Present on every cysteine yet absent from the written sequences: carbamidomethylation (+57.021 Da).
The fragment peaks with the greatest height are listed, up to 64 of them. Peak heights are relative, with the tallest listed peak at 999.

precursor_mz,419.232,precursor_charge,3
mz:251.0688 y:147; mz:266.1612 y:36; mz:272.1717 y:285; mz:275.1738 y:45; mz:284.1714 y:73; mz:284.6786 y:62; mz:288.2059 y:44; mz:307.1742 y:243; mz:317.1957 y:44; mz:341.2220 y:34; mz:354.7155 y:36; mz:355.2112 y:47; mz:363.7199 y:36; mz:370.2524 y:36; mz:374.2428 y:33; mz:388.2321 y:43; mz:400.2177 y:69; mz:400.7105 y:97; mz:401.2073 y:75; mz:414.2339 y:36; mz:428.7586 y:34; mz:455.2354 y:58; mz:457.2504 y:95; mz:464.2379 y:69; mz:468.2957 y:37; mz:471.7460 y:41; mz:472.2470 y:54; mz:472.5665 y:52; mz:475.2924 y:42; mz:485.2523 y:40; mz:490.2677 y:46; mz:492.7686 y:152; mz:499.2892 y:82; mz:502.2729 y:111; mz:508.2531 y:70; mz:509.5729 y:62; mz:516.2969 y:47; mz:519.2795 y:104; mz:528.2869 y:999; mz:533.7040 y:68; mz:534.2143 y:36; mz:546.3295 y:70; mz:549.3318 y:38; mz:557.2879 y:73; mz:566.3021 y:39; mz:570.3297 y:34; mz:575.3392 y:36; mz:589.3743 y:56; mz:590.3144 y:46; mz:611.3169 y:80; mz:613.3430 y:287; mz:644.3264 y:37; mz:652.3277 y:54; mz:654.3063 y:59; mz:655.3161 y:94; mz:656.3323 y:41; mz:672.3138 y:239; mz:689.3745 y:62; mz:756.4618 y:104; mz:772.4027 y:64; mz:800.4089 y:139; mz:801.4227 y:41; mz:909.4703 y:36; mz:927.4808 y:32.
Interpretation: SIAALKDAMAHK
Estimated confidence: 99%
Formula: C54H94N16O16S; Residues whose order the peaks leave open: S1-I2, A8-M9, H11-K12
Fragment annotation: 284.17 is y2 +HK | 355.21 is y3 +A | 557.29 is y5 +AM | 672.31 is y6 +D | 800.41 is y7 +K | 400.71 is y7(2+) | 457.25 is y8(2+) +L | 492.77 is y9(2+) +A | 528.29 is y10(2+) +A | 266.16 is y2-H2O | 654.31 is y6-H2O | 519.28 is y10-H2O(2+)
Another precursor seems to contribute: VGDKVPLATVGAK (3+), giving 275.17 is y3 | 374.24 is y4 | 400.22 is b4 | 499.29 is b5 | 756.46 is y8

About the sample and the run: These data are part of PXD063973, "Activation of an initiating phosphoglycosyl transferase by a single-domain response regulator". Taxon: Myxococcus xanthus DK 1622. The proteins underwent trypsin digestion. Instrument: Orbitrap Exploris 480 (fragmentation by HCD).